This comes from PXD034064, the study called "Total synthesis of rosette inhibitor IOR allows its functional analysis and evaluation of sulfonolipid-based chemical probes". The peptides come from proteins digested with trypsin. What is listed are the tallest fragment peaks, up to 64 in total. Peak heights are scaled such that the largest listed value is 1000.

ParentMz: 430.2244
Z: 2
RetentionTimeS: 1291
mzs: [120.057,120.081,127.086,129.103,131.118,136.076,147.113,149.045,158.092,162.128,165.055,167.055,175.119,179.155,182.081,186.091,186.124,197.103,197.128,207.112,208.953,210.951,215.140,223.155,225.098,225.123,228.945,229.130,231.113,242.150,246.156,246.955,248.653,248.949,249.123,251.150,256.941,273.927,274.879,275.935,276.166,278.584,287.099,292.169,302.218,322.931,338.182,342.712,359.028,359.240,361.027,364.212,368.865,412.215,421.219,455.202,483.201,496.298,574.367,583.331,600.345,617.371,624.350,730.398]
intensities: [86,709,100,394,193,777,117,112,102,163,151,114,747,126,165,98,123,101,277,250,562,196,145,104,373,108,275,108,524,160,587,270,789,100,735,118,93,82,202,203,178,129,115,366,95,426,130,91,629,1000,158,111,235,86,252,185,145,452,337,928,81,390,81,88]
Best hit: EFSHLAR
Reliability: 99%
Other contenders: nothing close
Formula: C38H58N12O11 | Calculated mass: 858.4348 Da | Intensity explained: 45% | Bond coverage: 6 of 6 | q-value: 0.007 | Protein: D-amino-acid dehydrogenase (dadA, A0A918Q395) | Measured neutral mass: 858.434 Da | Residues whose order the peaks leave open: none
Identified fragments:
m/z 120.08: imm. F
m/z 158.09: y1-NH3
m/z 175.12: y1
m/z 197.10: internal SH-CO
m/z 223.16: internal HL-CO
m/z 225.10: internal SH
m/z 229.13: y2-NH3
m/z 246.16: y2
m/z 248.65: y4 2+
m/z 249.12: a2
m/z 251.15: internal HL
m/z 292.17: y5 2+
m/z 338.18: internal SHL
m/z 359.24: y3
m/z 421.22: precursor-H2O 2+
m/z 483.20: b4-H2O
m/z 496.30: y4
m/z 583.33: y5
m/z 730.40: y6